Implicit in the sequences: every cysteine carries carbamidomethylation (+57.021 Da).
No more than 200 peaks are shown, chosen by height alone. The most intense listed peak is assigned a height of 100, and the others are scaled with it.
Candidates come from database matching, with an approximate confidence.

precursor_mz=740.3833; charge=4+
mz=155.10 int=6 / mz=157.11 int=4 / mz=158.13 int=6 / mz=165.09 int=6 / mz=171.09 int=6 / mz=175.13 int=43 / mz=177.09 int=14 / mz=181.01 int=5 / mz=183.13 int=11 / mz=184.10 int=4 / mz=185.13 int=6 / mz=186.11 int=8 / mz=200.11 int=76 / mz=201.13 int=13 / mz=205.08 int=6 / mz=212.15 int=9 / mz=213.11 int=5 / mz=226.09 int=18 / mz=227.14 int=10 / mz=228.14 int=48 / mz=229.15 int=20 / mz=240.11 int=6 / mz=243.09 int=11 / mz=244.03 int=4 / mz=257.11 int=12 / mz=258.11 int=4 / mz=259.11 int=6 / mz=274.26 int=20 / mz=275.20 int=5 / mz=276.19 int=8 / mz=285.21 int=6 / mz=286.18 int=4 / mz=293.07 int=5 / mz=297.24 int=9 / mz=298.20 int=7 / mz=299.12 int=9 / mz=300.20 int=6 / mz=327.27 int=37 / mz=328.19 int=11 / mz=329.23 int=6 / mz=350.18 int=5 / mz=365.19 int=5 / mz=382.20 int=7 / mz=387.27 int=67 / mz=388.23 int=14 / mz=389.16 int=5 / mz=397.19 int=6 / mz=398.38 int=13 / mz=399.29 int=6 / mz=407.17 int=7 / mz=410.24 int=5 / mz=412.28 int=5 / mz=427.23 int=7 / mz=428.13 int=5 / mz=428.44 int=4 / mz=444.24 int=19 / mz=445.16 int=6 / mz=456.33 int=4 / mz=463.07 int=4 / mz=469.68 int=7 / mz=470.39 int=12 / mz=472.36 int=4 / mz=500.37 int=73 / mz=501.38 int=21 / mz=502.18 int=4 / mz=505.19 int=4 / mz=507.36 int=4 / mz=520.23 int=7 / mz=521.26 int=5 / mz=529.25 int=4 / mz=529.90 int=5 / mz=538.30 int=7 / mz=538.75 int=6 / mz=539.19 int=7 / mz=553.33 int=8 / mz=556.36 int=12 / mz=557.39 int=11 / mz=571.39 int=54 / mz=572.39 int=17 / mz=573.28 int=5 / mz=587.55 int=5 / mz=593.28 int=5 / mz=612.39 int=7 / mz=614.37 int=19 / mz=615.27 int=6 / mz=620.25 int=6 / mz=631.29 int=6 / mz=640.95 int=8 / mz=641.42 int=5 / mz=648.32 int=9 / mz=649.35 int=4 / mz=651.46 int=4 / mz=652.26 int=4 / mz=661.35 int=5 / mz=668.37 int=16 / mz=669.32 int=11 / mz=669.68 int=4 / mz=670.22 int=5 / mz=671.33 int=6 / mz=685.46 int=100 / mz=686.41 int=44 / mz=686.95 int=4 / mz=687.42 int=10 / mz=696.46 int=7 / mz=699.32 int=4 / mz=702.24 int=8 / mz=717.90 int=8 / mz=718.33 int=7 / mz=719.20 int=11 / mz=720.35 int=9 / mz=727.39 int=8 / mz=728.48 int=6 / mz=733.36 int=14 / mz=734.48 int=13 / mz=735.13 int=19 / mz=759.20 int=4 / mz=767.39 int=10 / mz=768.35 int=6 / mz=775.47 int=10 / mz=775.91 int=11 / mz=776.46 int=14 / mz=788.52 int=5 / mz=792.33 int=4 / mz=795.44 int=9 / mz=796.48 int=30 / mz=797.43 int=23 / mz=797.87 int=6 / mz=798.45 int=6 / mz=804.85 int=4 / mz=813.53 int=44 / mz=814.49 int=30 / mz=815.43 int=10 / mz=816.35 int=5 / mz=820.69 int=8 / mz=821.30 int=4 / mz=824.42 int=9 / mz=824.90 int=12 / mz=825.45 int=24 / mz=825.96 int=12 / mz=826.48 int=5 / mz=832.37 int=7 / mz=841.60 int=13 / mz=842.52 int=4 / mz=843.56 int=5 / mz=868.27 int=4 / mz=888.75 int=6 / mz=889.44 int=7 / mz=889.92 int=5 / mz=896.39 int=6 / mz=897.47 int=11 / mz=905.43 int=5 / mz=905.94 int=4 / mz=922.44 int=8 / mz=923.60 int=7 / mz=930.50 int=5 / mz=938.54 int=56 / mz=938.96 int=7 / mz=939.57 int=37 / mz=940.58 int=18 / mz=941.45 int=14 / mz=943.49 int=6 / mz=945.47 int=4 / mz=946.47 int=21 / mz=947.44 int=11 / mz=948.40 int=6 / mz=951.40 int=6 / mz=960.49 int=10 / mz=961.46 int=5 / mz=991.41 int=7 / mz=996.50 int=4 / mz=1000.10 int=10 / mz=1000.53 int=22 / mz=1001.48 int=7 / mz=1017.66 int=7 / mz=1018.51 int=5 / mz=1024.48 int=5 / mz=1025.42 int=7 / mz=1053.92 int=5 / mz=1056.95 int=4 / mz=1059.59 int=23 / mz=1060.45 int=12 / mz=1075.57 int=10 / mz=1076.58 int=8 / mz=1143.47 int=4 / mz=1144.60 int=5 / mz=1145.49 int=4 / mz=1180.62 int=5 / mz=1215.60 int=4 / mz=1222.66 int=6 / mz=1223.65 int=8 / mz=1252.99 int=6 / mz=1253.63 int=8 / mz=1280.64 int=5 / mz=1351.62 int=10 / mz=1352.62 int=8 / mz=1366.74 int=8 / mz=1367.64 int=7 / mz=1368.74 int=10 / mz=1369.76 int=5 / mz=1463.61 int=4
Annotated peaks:
mz,ion
175.13,y1
212.15,b2-NH3
274.26,y2
387.27,y3
388.23,y3 M+1
456.33,b4
500.37,y4
501.38,y4 M+1
571.39,y5
572.39,y5 M+1
648.32,b16+++
671.33,b6
685.46,y6
686.41,y6 M+1
796.48,y7-NH3
813.53,y7
825.45,b14++
946.47,b8
947.44,b8 M+1
960.49,y8
961.46,y8 M+1
1000.10,b17++
1017.66,y9
1018.51,y9 M+1
1059.59,b9
1060.45,b9 M+1
1144.60,y19++
1180.62,y10
1222.66,b10
1351.62,b11
1352.62,b11 M+1
1366.74,y12
1367.64,y12 M+1
Peptide: N[Deamidated]LVKTNCDLYEKLGEYGFQNAILVR
Match probability: 75%
Not ruled out: NLVKTN[Deamidated]CDLYEKLGEYGFQNAILVR (prob. 20%)
The fragments leave the site open.
From protein: Albumin (Alb, P07724) | Residues: 410-434 | Organism: Mus musculus | Measured neutral mass: 2957.504 Da

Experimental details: Sample organism: Mus musculus. Cleavage enzyme: trypsin. Fragment tolerance: 0.5 m/z.